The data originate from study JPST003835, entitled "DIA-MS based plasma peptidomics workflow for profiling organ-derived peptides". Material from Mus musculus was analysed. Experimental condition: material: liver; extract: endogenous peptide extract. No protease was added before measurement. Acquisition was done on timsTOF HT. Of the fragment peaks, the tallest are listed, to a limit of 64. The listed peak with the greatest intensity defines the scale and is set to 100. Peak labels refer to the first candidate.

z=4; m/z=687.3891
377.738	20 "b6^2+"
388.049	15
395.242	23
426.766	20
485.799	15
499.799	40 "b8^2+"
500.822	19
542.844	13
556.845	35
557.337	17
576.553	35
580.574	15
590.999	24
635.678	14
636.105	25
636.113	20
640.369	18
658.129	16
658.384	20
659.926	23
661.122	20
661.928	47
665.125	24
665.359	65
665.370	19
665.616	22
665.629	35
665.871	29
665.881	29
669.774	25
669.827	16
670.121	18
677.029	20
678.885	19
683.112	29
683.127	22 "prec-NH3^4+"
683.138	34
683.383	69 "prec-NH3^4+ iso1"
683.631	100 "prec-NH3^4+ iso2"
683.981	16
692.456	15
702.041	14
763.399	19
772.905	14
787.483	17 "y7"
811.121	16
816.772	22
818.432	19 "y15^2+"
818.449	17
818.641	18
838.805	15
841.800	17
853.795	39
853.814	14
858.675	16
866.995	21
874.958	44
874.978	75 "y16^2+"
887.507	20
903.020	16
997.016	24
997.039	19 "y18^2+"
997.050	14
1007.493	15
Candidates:
#1 KVRKNQPFLGYRGSQAESNRKLVA [0.60]
Neutral mass: 2745.527 Da